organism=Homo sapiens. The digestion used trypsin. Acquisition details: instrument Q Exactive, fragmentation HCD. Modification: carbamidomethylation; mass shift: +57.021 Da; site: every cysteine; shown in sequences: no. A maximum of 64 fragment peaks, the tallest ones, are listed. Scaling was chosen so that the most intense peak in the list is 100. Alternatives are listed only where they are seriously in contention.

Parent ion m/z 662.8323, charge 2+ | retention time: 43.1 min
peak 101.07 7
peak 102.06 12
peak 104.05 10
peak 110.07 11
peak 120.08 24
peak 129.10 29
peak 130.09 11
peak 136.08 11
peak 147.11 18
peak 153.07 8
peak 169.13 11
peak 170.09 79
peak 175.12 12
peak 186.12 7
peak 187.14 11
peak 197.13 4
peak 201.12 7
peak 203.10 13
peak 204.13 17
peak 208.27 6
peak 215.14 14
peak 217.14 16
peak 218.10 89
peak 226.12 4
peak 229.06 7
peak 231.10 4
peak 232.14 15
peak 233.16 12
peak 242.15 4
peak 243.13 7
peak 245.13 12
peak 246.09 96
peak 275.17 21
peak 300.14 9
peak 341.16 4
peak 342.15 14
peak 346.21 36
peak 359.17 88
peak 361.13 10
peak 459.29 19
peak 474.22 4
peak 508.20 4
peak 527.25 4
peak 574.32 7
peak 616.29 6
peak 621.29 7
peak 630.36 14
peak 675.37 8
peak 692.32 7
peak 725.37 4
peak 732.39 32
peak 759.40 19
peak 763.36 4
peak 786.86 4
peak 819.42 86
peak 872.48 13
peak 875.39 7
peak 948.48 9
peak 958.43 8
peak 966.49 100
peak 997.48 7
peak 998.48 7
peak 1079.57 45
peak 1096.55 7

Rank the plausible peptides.
NMLFSGTN(+0.98)IAAGK 99%

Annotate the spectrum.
{"147.11": "y1", "204.13": "y2", "275.17": "y3", "346.21": "y4", "459.29": "y5", "574.32": "y6", "675.37": "y7", "732.39": "y8", "819.42": "y9", "966.49": "y10", "1079.57": "y11", "246.09": "b2", "359.17": "b3", "129.10": "y1-H2O", "130.09": "y1-NH3", "186.12": "y2-H2O", "948.48": "y10-H2O", "229.06": "b2-NH3", "341.16": "b3-H2O", "342.15": "b3-NH3", "218.10": "a2", "217.14": "int. ML-CO", "245.13": "int. ML", "361.13": "int. SGTN(+0.98)", "104.05": "M immonium", "120.08": "F immonium"}

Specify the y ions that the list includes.
y1, y2, y3, y4, y5, y6, y7, y8, y9, y10 and y11.